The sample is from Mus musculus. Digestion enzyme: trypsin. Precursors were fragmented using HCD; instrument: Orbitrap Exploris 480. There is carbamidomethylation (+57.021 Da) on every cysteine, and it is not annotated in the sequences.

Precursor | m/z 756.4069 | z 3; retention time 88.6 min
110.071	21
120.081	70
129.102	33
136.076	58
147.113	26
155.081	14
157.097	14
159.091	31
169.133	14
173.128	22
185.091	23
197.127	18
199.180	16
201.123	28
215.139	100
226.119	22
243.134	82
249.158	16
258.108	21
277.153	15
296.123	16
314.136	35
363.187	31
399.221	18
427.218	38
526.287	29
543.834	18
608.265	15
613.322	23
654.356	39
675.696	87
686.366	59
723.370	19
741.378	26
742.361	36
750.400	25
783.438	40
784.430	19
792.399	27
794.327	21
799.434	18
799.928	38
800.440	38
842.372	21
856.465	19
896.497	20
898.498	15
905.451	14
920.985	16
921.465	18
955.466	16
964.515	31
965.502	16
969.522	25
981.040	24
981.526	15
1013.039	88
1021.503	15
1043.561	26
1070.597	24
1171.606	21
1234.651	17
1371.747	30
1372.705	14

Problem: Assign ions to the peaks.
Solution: 147.113 -> y1 +K, 363.187 -> y3 +SE, 613.322 -> y5 +HI, 783.438 -> y7 +GL, 1043.561 -> y9 +M(+15.99)L, 1171.606 -> y10 +Q, 1371.747 -> y12 +SL, 686.366 -> y12 2+, 750.400 -> y13 2+ +Q, 799.928 -> y14 2+ +V, 856.465 -> y15 2+ +I, 920.985 -> y16 2+ +E, 964.515 -> y17 2+ +S, 1013.039 -> y18 2+ +P, 675.696 -> y18 3+, 243.134 -> b2 +IE, 427.218 -> b4 +PS, 129.102 -> y1-H2O, 741.378 -> y13-H2O 2+, 981.040 -> y18-CH4SO 2+, 965.502 -> b9-H2O, 215.139 -> a2, 399.221 -> a4, 157.097 -> internal-PS-CO, 173.128 -> internal-SL-CO, 185.091 -> internal-PS, 201.123 -> internal-SL, 296.123 -> internal-EPS-H2O, 314.136 -> internal-EPS, 526.287 -> internal-PSEIV, 110.071 -> imm(H)

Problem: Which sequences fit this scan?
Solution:
1. IEPSEIVQSLQM(+15.99)LGLHISEK, very high